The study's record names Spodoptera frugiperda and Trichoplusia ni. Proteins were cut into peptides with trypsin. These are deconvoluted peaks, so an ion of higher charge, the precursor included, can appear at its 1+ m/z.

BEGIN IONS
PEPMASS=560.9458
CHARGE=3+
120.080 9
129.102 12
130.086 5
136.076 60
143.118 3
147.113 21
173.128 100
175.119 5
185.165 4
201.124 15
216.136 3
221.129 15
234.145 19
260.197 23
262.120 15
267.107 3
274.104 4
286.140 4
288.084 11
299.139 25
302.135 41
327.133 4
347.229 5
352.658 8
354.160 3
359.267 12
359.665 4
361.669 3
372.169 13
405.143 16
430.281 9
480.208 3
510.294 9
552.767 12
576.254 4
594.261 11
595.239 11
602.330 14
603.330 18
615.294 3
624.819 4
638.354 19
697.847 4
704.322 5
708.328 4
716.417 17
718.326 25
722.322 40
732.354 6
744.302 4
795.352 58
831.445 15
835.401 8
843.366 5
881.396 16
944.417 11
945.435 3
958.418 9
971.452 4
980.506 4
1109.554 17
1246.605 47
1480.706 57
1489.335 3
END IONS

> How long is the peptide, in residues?
Length: 14 residues.

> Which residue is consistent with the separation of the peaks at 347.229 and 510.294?
Taking the difference yields 163.065, in agreement with tyrosine (Y), residue mass 163.063.

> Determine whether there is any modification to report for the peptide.
None.

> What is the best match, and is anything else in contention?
{"SLSFHEENVQYLSK": "99%"}

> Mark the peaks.
147.113 = y_1 +K; 234.145 = y_2 +S; 347.229 = y_3 +L; 510.294 = y_4 +Y; 638.354 = y_5 +Q; 980.506 = y_8 +ENV; 1109.554 = y_9 +E; 1246.605 = y_10 +H; 1480.706 = y_12 +SF; 201.124 = b_2 +SL; 944.417 = b_8; 129.102 = y_1-H2O; 130.086 = y_1-NH3; 216.136 = y_2-H2O; 615.294 = y_10-NH3^2; 732.354 = y_12-NH3^2; 173.128 = a_2; 267.107 = int. HE; 372.169 = int. SFH; 120.080 = imm F; 136.076 = imm Y

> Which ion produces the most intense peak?
m/z 173.128 is labelled a_2, which refers to the first 2 residues (SL), charge 1+, minus CO.

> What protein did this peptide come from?
AT-rich interactive domain-containing protein 2 isoform X1 (LOC113499900, A0A7E5W7T4, Trichoplusia ni), residues 334 to 347.

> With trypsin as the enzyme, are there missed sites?
Missed sites: 0.